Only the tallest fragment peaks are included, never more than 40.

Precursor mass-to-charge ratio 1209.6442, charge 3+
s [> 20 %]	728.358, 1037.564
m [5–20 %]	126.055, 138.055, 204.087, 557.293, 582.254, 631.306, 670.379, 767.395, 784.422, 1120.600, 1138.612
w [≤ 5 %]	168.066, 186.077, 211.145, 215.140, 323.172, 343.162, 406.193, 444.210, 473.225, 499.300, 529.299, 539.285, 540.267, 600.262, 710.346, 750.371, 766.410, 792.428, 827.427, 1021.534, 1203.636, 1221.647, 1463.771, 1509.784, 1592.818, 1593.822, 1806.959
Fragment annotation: [(406.193, "y(4)"), (631.306, "y(6) +PQ"), (728.358, "y(7) +P"), (827.427, "y(8) +V"), (1037.564, "y(10) +PL"), (1138.612, "y(11) +T"), (1509.784, "y(14) +EEI"), (215.140, "b(2) +TL"), (444.210, "b(4) +DN"), (557.293, "b(5) +L"), (670.379, "b(6) +I"), (784.422, "b(7) +N"), (710.346, "y(7)-H2O"), (1120.600, "y(11)-H2O"), (539.285, "b(5)-H2O"), (540.267, "b(5)-NH3"), (766.410, "b(7)-H2O"), (767.395, "b(7)-NH3"), (529.299, "a(5)"), (1203.636, "precursor-H2O^3"), (211.145, "internal PL"), (323.172, "internal PPQ"), (343.162, "internal LDN"), (473.225, "internal TIEE"), (582.254, "internal PPQSGD")]
Putative IDs:
* TLDNLINPPLNLQETQVTIEEITPLVPPQSGDK - 90%
PTMs: none
Calculated mass: 3625.9091 Da
Matched intensity: 78%
Protein: Ral GTPase-activating protein subunit alpha-1 (RALGAPA1, Q6GYQ0)
Neutral mass: 3625.911 Da

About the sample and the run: The sample derives from Homo sapiens. Conditions of this sample: material: kidney tissue; method: LC-MS/MS, Q Exactive HF. Digestion: trypsin. Ion dissociation was performed by HCD.